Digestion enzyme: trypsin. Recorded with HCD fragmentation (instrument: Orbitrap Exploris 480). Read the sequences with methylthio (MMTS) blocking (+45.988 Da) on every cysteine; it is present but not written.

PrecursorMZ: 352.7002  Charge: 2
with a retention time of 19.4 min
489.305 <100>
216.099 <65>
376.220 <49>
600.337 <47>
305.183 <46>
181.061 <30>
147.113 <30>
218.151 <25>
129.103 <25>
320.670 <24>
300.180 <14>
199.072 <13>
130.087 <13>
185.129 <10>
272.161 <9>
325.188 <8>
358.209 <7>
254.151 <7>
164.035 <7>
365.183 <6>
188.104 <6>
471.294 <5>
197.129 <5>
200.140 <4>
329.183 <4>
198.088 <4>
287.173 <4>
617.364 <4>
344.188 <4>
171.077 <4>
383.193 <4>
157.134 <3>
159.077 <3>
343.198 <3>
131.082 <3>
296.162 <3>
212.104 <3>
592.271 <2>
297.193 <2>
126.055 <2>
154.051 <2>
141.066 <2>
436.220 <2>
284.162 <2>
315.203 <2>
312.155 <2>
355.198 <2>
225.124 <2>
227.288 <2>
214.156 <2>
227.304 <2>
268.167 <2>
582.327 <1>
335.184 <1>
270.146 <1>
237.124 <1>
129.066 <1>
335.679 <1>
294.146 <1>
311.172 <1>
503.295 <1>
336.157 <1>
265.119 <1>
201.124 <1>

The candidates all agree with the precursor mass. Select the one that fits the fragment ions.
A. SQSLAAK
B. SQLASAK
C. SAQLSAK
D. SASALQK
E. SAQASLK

Choose B, SQLASAK. Count of matched b and y ions: 5 for A, 8 for B, 5 for C, 3 for D and 3 for E.

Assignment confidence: almost certain
Peak labels:
147.113  y1
218.151  y2
305.183  y3
376.220  y4
489.305  y5
617.364  y6
216.099  b2
329.183  b3
129.103  y1-H2O
130.087  y1-NH3
200.140  y2-H2O
201.124  y2-NH3
287.173  y3-H2O
358.209  y4-H2O
471.294  y5-H2O
600.337  y6-NH3
300.180  y6-H2O++
198.088  b2-H2O
199.072  b2-NH3
311.172  b3-H2O
312.155  b3-NH3
383.193  b4-NH3
188.104  a2
344.188  precursor-NH3++
131.082  int(AS-CO)
141.066  int(AS-H2O)
157.134  int(LA-CO)
159.077  int(AS)
185.129  int(LA)
254.151  int(LAS-H2O)
272.161  int(LAS)
343.198  int(LASA)